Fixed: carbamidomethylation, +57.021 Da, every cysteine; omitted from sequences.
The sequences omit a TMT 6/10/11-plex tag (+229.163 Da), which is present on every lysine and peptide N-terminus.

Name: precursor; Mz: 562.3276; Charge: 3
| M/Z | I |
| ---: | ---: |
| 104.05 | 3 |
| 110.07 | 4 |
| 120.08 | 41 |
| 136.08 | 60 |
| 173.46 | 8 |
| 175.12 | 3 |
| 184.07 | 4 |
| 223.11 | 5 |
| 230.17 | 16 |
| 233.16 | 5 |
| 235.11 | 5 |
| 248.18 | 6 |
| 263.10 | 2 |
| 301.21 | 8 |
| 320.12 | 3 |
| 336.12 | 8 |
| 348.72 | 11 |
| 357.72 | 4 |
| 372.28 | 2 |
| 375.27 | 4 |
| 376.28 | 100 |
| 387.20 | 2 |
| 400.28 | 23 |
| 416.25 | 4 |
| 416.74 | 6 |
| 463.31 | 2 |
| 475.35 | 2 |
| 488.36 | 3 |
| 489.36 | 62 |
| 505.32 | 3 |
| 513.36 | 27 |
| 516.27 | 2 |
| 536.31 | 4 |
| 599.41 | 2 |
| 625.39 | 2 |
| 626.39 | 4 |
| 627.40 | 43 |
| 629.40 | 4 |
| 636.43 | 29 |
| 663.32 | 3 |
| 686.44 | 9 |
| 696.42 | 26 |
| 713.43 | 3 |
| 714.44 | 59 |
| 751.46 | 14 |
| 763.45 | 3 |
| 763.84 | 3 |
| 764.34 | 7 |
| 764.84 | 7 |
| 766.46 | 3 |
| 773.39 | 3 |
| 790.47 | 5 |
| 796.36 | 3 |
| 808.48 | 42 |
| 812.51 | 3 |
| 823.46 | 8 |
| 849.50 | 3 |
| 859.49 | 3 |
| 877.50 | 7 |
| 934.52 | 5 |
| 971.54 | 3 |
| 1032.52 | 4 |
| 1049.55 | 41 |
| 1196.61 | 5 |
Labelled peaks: 376.28 is y1, 489.36 is y2, 636.43 is y3, 751.46 is y4, 808.48 is y5, 971.54 is y6, 301.21 is b1, 400.28 is b2, 513.36 is b3, 627.40 is b4, 714.44 is b5, 877.50 is b6, 934.52 is b7, 1049.55 is b8, 1196.61 is b9, 790.47 is y5-H2O, 696.42 is b5-H2O, 859.49 is b6-H2O, 1032.52 is b8-NH3, 372.28 is a2, 599.41 is a4, 686.44 is a5, 849.50 is a6, 235.11 is DF-CO internal, 263.10 is DF internal, 320.12 is GDF internal, 336.12 is YGD internal, 120.08 is imm F, 136.08 is imm Y, 230.17 is intact tag
Putative peptide: AVLNSYGDFIK (99%)
PTMs: only the fixed ones
Calculated monoisotopic mass: 1683.9602 Da
Intensity explained: 82%
Bonds covered: 10 of 10
Protein: EF-hand domain-containing family member C2 (EFHC2, Q5JST6)
Protein positions: 302-312
Protein's organism: Homo sapiens
Precursor neutral mass: 1683.961 Da
Residues the ladder does not order: none

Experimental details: The sample analysed here came from Homo sapiens. Experimental condition: material: sperm from semen; clinical group: normal. Protease: trypsin. Mass spectrometer: Orbitrap Fusion. Fragmentation method: HCD.